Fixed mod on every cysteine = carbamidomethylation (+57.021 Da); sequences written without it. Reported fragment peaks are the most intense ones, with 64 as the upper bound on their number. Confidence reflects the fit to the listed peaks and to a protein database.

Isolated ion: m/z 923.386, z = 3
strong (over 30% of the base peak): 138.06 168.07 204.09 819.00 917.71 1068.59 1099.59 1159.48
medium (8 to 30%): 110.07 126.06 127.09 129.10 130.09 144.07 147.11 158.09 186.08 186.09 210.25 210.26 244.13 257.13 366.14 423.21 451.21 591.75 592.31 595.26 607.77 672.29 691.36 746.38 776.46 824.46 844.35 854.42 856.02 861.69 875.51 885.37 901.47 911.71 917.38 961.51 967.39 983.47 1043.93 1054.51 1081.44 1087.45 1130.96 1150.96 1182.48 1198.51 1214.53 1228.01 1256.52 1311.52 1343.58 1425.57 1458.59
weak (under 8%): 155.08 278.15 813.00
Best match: NAAGHGSSGGGGGNTQDECAEYREQMK, probability 0.99
Molecular formula: C107H166N38O45S2 | Theoretical neutral mass: 2767.1311 Da | Matched intensity: 53% | Backbone bonds with an ion: 20 of 26 | From protein: Serine protease inhibitor Kazal-type 5 (SPINK5, Q9NQ38) | Protein positions: 689-715 | Protein's organism: Homo sapiens
Explained peaks: y22²⁺ 1159.48, prec-NH3³⁺ 917.71, y11 1458.59, y8 1054.51, b2 186.09, y24²⁺ 1256.52, y21²⁺ 1130.96, y10 1343.58, y9 1214.53, y20²⁺ 1087.45, imm H 110.07, b5 451.21, a5 423.21, y1-H2O 129.10, prec-H2O³⁺ 917.38, b15²⁺ 591.75, y25³⁺ 861.69, y6 854.42, a2 158.09, b14 1081.44, y5 691.36, y7 983.47, b15 1182.48, y22-NH3²⁺ 1150.96, b26²⁺ 1311.52, y19²⁺ 1043.93, y9²⁺ 607.77, b13 967.39, y23²⁺ 1228.01, y10²⁺ 672.29, b7 595.26, b17 1425.57, y13²⁺ 844.35, b3 257.13, y1-NH3 130.09, y1 147.11, y26³⁺ 885.37, y2 278.15

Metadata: The sample was sourced from Homo sapiens. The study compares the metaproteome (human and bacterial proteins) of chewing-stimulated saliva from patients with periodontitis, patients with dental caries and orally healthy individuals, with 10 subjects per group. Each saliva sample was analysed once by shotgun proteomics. Recorded for this sample: material: stimulated saliva; extract: LysC and trypsin digest; method: nano-LC C18 reversed phase, Q Exactive HF, top12 DDA HCD. Enzyme used for proteolysis: trypsin. Ions fragmented via HCD.